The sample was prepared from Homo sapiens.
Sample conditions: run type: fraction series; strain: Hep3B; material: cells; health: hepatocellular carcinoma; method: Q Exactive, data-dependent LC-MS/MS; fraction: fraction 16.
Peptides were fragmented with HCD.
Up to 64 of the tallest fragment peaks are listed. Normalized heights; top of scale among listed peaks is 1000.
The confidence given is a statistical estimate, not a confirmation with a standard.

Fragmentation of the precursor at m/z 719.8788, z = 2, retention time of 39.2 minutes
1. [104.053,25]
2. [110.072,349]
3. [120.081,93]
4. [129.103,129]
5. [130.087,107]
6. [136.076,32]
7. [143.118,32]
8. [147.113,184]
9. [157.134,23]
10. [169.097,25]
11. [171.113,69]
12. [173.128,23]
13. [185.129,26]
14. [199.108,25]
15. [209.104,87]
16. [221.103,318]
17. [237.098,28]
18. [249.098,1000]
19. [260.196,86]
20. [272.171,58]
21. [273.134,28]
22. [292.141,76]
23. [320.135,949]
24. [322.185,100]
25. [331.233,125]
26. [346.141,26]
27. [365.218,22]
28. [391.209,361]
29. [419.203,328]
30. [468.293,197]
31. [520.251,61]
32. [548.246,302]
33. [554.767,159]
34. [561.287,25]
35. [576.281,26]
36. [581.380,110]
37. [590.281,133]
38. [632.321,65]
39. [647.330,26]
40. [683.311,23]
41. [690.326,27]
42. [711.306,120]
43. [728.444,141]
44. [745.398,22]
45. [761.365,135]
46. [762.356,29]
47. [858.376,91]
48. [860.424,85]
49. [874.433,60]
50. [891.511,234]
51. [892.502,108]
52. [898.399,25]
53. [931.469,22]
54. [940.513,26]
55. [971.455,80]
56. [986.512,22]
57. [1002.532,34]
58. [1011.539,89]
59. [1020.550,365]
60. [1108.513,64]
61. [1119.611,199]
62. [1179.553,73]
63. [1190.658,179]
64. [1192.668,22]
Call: [Gln->pyro-Glu]-QHAVEYFLHAIK
Confidence: 99%
Modified residues: cyclisation to pyroglutamate on the N-terminus
Molecular formula: C69H99N17O17
Calculated monoisotopic mass: 1437.7405 Da
Bonds covered: 10 of 11
Observed mass: 1437.743 Da
Order taken from the database: Q1-H2
Fragment assignments: {"147.113": "y1", "260.196": "y2", "331.233": "y3", "468.293": "y4", "581.380": "y5", "728.444": "y6", "891.511": "y7", "1020.550": "y8", "1119.611": "y9", "1190.658": "y10", "249.098": "b2", "320.135": "b3", "419.203": "b4", "548.246": "b5", "711.306": "b6", "858.376": "b7", "971.455": "b8", "1108.513": "b9", "554.767": "b9++", "1179.553": "b10", "590.281": "b10++", "129.103": "y1-H2O", "130.087": "y1-NH3", "1002.532": "y8-H2O", "221.103": "a2", "292.141": "a3", "391.209": "a4", "520.251": "a5", "683.311": "a6", "143.118": "internal AV-CO", "157.134": "internal AI-CO", "171.113": "internal AV", "185.129": "internal AI", "209.104": "internal HA", "322.185": "internal LHA", "110.072": "imm H", "120.081": "imm F", "136.076": "imm Y"}